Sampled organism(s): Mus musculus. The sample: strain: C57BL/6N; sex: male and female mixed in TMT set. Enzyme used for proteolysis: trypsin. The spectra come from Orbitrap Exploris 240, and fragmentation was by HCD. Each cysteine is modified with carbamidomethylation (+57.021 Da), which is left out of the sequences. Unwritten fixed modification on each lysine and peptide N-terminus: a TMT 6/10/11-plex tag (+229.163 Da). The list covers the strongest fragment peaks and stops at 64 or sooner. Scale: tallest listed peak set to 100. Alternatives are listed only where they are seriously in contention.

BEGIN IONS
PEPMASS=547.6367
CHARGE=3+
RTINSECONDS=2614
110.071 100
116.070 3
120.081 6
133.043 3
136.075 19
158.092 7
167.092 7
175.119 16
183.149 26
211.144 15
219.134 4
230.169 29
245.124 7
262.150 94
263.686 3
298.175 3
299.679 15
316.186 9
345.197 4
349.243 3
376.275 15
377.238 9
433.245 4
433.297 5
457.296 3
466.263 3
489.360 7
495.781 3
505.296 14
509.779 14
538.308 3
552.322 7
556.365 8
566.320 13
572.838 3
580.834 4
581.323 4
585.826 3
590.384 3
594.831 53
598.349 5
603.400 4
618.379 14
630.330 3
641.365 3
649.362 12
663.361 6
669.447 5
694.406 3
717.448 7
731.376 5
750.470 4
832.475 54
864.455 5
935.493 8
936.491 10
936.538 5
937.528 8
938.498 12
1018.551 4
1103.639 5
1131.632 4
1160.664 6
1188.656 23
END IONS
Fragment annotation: 219.134 y2 +LS; 316.186 y3 +P; 598.349 b3 +RPD; 299.679 b3^2; 466.263 b6^2 +LYG; 1018.551 b7 +S; 509.779 b7^2; 1131.632 b8 +L; 566.320 b8^2; 1188.656 b9 +G; 594.831 b9^2; 663.361 b10^2 +H; 298.175 y3-H2O; 581.323 b3-NH3; 694.406 b4-NH3; 585.826 b9-H2O^2; 1103.639 a8; 1160.664 a9; 110.071 immonium H; 136.075 immonium Y; 230.169 whole tag
Proposed peptide: RPDLYGSLGHPLS
ID confidence: 99%
PTMs: only the fixed ones | Elemental formula: C71[13C]4H118N19[15N]O21 | Precursor error: -0.1 ppm | Explained intensity: 42% | Cleavages seen: 7 of 12